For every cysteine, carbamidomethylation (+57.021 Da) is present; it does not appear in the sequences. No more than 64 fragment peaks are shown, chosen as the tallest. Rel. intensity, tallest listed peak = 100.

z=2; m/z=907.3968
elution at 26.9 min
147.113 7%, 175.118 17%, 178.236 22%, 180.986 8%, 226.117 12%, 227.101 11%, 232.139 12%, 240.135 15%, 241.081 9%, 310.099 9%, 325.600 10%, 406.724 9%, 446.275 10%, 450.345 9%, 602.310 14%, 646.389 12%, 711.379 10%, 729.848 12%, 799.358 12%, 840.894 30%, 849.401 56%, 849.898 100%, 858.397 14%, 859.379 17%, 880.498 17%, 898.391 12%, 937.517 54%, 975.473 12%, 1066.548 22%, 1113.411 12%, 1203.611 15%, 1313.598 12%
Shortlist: {"QES[Phospho]ADHEGPHSLTLGR": "99%"}
PTMs: phosphorylation on S3
Molecular formula: C71H113N24O30P
Theoretical neutral mass: 1812.7792 Da
Error: -0.1 ppm
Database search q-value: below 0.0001
Protein's organism: Mus musculus
Residues the ladder does not order: Q1-D5, P9-H10, S11-L12, T13-L14
Annotation:
- 175.12: y1
- 232.14: y2
- 241.08: b2-NH3
- 446.28: y4
- 602.31: y11++
- 646.39: y6
- 729.85: y14-H3PO4++
- 858.40: prec-H3PO4++
- 880.50: y8
- 898.39: prec-H2O++
- 937.52: y9
- 1066.55: y10
- 1203.61: y11

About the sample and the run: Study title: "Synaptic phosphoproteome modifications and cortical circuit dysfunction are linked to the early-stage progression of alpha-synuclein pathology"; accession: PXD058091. Taxonomy: Mus musculus. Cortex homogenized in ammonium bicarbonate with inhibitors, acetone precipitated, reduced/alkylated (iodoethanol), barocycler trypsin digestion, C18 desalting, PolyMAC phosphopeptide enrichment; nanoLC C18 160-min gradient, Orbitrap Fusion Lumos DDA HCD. Conditions of this sample: strain: C57; material: sensorimotor cortex homogenate; treatment: alpha-synuclein preformed fibrils; time: 3 months post-injection; extract: phosphopeptide enrichment (PolyMAC). Proteolysis: trypsin. Spectra were recorded on Orbitrap Fusion Lumos using HCD fragmentation.